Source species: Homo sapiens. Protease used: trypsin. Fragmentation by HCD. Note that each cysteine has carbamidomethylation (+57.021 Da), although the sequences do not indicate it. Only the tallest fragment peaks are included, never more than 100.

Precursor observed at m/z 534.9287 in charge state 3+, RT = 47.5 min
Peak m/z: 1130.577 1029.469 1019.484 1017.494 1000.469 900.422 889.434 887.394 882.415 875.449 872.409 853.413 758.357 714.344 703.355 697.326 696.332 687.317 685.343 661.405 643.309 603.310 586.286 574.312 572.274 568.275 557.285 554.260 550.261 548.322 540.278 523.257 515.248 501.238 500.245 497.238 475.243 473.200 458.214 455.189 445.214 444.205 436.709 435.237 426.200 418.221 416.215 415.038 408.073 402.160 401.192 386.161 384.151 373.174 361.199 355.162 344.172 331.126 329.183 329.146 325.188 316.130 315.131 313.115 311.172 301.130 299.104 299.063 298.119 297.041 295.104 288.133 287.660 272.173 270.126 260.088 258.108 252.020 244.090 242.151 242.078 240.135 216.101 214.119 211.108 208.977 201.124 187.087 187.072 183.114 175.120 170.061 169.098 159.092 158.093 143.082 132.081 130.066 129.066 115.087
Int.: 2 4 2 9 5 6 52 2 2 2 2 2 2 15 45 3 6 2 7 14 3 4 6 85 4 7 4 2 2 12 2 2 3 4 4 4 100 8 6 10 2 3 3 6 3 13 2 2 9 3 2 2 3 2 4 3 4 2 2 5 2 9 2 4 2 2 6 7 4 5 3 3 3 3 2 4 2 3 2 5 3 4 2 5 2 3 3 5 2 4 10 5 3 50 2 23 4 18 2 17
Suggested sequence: AAADGSLQWEVGGWR, probability 99%
Modifications: none
Calculated monoisotopic mass: 1601.7587 Da
Neutral mass: 1601.764 Da
Fragment annotation: 475.243 y_4 | 574.312 y_5 | 889.434 y_7 | 159.092 Imm-W | 703.355 y_6 | 143.082 b_2 | 115.087 a_2 | 714.344 b_8 | 418.221 y_3 | 175.120 y_1 | 455.189 b_6-H2O | 1017.494 y_8 | 316.130 int. WE | 473.200 b_6 | 568.275 b_7-H2O | 685.343 y_6-H2O | 696.332 b_8-H2O | 458.214 y_4-NH3 | 586.286 b_7 | 900.422 b_9 | 214.119 b_3 | 1000.469 y_8-NH3 | 242.151 int. LQ | 329.146 b_4 | 298.119 int. WE-H2O | 557.285 y_5-NH3 | 500.245 y_8-H2O++ | 361.199 y_2 | 260.088 int. DGS | 183.114 int. SL-H2O | 1029.469 b_10 | 344.172 y_2-NH3 | 287.660 y_5++ | 436.709 y_7-NH3++ | 201.124 int. SL | 242.078 int. DGS-H2O | 288.133 int. WE-CO | 882.415 b_9-H2O | 315.131 int. AADG | 329.183 int. SLQ | 401.192 y_3-NH3 | 373.174 int. DGSL | 1130.577 y_9 | 258.108 int. AAD | 187.072 int. AD | 158.093 y_1-NH3 | 872.409 y_7-NH3 | 331.126 int. ADGS | 301.130 int. GGW | 311.172 int. SLQ-H2O